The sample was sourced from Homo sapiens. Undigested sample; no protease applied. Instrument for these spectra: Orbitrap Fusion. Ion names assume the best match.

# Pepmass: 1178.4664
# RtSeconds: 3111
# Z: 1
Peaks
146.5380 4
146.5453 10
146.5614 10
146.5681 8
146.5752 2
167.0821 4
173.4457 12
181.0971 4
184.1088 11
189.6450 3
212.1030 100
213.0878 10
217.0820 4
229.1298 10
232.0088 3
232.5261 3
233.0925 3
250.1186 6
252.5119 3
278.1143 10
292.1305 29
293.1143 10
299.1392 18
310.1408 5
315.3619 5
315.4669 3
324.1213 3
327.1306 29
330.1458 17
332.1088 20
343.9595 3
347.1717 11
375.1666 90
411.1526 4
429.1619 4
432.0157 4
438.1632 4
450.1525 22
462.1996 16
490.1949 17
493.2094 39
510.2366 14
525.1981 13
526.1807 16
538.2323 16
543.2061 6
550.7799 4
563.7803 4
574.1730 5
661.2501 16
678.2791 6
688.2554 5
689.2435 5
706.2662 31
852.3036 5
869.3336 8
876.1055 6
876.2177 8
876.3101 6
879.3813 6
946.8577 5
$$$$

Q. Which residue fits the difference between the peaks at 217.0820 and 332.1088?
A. Taking the difference yields 115.0268, in agreement with aspartate (D), residue mass 115.0269.

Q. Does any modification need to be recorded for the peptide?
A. Nope.

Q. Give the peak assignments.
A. 310.14 = y(2) +QY, 217.08 = b(2) +SE, 332.11 = b(3) +D, 429.16 = b(4) +P, 543.21 = b(5) +N, 706.27 = b(6) +Y, 869.33 = b(7) +Y, 292.13 = y(2)-18, 411.15 = b(4)-18, 525.20 = b(5)-18, 526.18 = b(5)-17, 688.26 = b(6)-18, 689.24 = b(6)-17, 852.30 = b(7)-17

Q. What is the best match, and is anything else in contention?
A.
1. SEDPNYYQY 0.99

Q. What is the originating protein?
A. General transcription factor II-I repeat domain-containing protein 2A (GTF2IRD2, Q86UP8), residues 238 to 246; the same sequence is also encoded elsewhere (other genes: 1).